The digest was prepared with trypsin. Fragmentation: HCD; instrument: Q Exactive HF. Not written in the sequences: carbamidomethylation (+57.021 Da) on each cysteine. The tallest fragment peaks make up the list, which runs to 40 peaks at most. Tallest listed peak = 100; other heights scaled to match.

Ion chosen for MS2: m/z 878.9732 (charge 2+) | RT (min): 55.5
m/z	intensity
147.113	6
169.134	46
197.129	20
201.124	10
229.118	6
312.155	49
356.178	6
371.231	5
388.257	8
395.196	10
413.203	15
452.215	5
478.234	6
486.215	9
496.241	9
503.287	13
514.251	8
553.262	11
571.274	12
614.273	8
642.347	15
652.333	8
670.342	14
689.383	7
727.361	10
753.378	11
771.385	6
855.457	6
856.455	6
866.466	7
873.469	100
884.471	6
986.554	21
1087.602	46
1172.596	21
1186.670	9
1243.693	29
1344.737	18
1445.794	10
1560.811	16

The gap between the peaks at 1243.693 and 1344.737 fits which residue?
Spacing 101.044 -> threonine (T), residue mass 101.048.

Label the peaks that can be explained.
147.113  y1 +K
388.257  y3 +QI
503.287  y4 +D
689.383  y6 +SV
873.469  y8 +PS
986.554  y9 +L
1087.602  y10 +T
1186.670  y11 +V
1243.693  y12 +G
1344.737  y13 +T
1445.794  y14 +T
1560.811  y15 +D
197.129  b2 +PV
312.155  b3 +D
413.203  b4 +T
514.251  b5 +T
571.274  b6 +G
670.342  b7 +V
771.385  b8 +T
884.471  b9 +L
371.231  y3-NH3
855.457  y8-H2O
395.196  b4-H2O
496.241  b5-H2O
553.262  b6-H2O
652.333  b7-H2O
753.378  b8-H2O
866.466  b9-H2O
169.134  a2
642.347  a7
201.124  int. VT
856.455  y8-H2O M+1

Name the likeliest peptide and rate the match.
{"PVDTTGVTLPSSVDQIK": "99%"}

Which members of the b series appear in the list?
b2, b3, b4, b5, b6, b7, b8 and b9.

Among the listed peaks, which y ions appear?
y1, y3, y4, y6, y8, y9, y10, y11, y12, y13, y14 and y15.